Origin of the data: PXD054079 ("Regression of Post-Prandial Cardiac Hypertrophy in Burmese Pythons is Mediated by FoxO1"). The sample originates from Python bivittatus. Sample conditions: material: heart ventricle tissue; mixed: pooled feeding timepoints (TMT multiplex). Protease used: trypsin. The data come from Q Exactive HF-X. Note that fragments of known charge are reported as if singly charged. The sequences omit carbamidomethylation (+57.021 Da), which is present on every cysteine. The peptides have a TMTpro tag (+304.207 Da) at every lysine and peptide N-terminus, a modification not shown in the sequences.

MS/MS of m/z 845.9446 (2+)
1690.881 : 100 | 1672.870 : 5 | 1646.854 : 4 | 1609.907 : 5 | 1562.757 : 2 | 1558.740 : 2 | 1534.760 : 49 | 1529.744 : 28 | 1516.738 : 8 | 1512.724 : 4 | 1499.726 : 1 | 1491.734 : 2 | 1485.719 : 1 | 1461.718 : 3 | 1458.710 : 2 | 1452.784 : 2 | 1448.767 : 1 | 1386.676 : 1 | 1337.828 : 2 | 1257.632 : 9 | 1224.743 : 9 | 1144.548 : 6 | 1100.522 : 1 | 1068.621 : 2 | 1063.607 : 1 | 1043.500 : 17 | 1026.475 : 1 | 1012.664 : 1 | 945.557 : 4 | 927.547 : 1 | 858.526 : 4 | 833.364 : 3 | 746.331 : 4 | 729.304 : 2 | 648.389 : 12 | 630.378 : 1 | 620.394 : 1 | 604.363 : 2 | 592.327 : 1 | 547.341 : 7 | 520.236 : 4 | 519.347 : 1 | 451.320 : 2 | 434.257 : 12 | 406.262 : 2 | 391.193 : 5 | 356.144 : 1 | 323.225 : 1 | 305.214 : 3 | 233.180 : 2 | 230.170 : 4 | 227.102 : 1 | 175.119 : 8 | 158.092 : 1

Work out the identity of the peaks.
  175.119 y_1
  391.193 y_3
  520.236 y_4
  746.331 y_6
  833.364 y_7
  1043.500 y_9
  1144.548 y_10
  1257.632 y_11
  434.257 b_1
  547.341 b_2
  648.389 b_3
  858.526 b_5
  945.557 b_6
  158.092 y_1-NH3
  729.304 y_6-NH3
  1026.475 y_9-NH3
  630.378 b_3-H2O
  927.547 b_6-H2O
  406.262 a_1
  519.347 a_2
  620.394 a_3
  1690.881 parent
  356.144 internal-PEE
  305.214 tag ion

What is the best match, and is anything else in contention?
ELTPLSPEESER
Estimated probability: 99%
Also possible: n/a

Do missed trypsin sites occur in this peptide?
None were missed.

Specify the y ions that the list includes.
y1, y3, y4, y6, y7, y9, y10 and y11.

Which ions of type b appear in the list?
b1, b2, b3, b5 and b6.

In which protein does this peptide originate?
Large ribosomal subunit protein mL40 (MRPL40, A0A9F2QAK3), residues 103 to 114.